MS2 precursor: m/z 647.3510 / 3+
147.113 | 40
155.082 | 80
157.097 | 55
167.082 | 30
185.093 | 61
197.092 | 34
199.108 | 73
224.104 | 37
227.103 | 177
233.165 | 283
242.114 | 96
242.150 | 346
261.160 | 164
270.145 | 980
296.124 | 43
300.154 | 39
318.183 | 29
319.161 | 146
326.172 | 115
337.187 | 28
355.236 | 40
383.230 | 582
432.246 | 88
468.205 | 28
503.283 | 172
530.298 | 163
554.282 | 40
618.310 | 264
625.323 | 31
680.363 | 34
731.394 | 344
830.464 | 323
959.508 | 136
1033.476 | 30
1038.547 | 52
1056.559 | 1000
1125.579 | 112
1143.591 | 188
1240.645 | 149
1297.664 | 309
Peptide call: (+27.99)-AGLIFIGPSPEVIDALGDK [very likely]
Bonds covered: 15 of 18
Residues the ladder does not order: A1-L3, G17-D18
Labelled peaks: y1 147.113, internal-GP 155.082, internal-PS-CO 157.097, internal-PS-H2O 167.082, internal-PS 185.093, internal-PE-CO 199.108, internal-GPS-H2O 224.104, internal-PE 227.103, internal-IF-CO 233.165, internal-GPS 242.114, a3 242.150, internal-IF 261.160, b3 270.145, internal-IDA 300.154, internal-FIG 318.183, y3 319.161, internal-PEV 326.172, a4 355.236, b4 383.230, y4 432.246, y5 503.283, b5 530.298, internal-PEVID 554.282, y6 618.310, internal-PEVIDA 625.323, y7 731.394, y8 830.464, y9 959.508, y10-H2O 1038.547, y10 1056.559, y11-H2O 1125.579, y11 1143.591, y12 1240.645, y13 1297.664

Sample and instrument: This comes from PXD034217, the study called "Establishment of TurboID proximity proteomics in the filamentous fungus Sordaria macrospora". The sample originates from Sordaria macrospora. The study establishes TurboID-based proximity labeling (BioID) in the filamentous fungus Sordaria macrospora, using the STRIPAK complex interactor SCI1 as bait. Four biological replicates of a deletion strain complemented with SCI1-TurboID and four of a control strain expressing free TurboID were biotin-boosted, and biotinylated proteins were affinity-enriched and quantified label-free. Conditions of this sample: material: mycelium; medium: Sordaria Westergaard's medium with 50 nM biotin and 40 mg/L arginine; time: 4 days growth; treatment: biotin boost 10 µM, 30 min; extract: biotin affinity purification (Strep-Tactin). The sample was digested using trypsin. These spectra were measured on Q Exactive HF. The peak lists were processed by MaxQuant, which moves fragments of known charge to their 1+ m/z.